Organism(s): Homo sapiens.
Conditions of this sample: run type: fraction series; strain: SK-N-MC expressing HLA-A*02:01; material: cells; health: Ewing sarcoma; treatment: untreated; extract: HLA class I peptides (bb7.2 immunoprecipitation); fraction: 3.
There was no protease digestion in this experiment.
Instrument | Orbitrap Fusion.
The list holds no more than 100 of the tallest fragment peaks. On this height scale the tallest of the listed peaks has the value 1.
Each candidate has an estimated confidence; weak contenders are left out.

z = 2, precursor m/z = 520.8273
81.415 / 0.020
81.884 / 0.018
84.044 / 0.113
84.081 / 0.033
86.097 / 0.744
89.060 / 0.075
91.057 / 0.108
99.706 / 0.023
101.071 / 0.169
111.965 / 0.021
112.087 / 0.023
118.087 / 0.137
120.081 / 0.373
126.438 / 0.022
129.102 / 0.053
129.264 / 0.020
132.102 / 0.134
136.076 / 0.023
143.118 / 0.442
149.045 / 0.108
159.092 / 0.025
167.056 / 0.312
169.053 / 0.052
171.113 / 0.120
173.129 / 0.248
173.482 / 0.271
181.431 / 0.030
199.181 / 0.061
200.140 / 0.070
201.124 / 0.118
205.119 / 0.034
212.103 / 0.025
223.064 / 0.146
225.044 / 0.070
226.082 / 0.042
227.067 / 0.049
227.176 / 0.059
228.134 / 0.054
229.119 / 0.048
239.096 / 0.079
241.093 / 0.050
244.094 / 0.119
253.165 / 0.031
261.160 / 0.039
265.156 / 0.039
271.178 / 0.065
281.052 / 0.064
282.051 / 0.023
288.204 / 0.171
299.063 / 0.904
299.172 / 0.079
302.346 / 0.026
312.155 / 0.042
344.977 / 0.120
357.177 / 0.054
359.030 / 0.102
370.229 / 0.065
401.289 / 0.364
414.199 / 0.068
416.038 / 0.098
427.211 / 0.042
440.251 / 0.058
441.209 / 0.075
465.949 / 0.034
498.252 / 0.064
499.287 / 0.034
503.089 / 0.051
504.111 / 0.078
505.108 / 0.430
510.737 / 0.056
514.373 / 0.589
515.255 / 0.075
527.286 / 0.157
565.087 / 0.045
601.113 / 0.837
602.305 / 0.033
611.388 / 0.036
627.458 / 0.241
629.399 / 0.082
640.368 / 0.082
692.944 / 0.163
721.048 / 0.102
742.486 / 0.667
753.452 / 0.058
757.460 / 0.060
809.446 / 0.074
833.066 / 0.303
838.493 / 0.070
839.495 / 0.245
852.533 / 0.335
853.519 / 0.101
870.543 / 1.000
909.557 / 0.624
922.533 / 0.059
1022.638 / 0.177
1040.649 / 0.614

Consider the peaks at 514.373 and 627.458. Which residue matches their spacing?
The gap equals 113.085 and corresponds to leucine or isoleucine (L/I), which has a residue mass of 113.084.

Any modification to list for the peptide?
No, there is none to report.

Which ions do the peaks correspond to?
132.102 [y(1)]; 288.204 [y(2)]; 401.289 [y(3)]; 514.373 [y(4)]; 627.458 [y(5)]; 742.486 [y(6)]; 870.543 [y(7)]; 171.113 [b(2)]; 299.172 [b(3)]; 414.199 [b(4)]; 527.286 [b(5)]; 640.368 [b(6)]; 753.452 [b(7)]; 909.557 [b(8)]; 852.533 [y(7)-H2O]; 853.519 [y(7)-NH3]; 143.118 [a(2)]; 271.178 [a(3)]; 499.287 [a(5)]; 1040.649 [precursor]; 199.181 [internal II-CO]; 201.124 [internal DI-CO]; 227.176 [internal II]; 229.119 [internal DI]; 244.094 [internal QD]; 357.177 [internal IQD]; 84.044 [imm. Q-NH3]; 86.097 [imm. L/I]; 101.071 [imm. Q]; 112.087 [imm. R-NH3]

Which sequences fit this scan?
GIQDIILRL
Confidence: very strong, 99%
Also possible: none close

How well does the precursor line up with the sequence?
m/z calculated: 520.8268. Resulting error: +1.0 ppm.

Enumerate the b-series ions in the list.
b2, b3, b4, b5, b6, b7 and b8.

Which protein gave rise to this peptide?
BAG family molecular chaperone regulator 5 (BAG5, Q9UL15), residues 126 to 134.

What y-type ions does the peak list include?
y1, y2, y3, y4, y5, y6 and y7.